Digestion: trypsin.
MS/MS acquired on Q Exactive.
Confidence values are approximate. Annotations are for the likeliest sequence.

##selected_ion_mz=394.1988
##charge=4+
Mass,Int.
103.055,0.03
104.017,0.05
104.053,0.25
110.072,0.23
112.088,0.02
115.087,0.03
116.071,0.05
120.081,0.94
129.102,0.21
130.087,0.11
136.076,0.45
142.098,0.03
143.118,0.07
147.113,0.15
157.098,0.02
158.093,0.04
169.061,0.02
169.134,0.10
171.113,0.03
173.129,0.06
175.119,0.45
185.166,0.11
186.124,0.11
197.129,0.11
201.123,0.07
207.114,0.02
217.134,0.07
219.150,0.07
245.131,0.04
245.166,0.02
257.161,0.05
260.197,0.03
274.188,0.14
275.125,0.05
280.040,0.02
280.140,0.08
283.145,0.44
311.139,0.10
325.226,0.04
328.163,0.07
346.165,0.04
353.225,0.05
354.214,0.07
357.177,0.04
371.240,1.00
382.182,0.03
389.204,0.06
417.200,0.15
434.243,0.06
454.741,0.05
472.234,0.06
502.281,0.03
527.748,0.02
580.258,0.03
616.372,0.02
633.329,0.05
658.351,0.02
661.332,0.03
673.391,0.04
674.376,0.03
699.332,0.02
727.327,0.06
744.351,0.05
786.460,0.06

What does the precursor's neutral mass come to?
Result 1572.766 Da; calc: (m/z − 1.00728) × 4.

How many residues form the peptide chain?
A total of 13 residues.

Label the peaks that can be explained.
175.119 (y1), 274.188 (y2), 371.240 (y3), 186.124 (y3^2), 502.281 (y4), 311.139 (b2), 727.327 (b6), 158.093 (y1-NH3), 257.161 (y2-NH3), 354.214 (y3-NH3), 527.748 (b9-H2O^2), 283.145 (a2), 699.332 (a6), 169.134 (PV-CO internal), 197.129 (PV internal), 217.134 (PF-CO internal), 245.131 (PF internal), 275.125 (HH internal), 280.140 (AAH internal), 346.165 (AHH internal), 417.200 (AAHH internal), 104.053 (immonium M), 110.072 (immonium H), 112.088 (immonium R-NH3), 120.081 (immonium F), 136.076 (immonium Y)

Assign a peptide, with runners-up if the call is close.
1. FYAAHHPFTMPVR (confidence 0.99)

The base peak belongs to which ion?
m/z 371.240, ion y3, the last 3 residues (PVR), charge 1+.

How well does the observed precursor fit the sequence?
The calculated value is m/z 394.1988, and the resulting error is +0.1 ppm.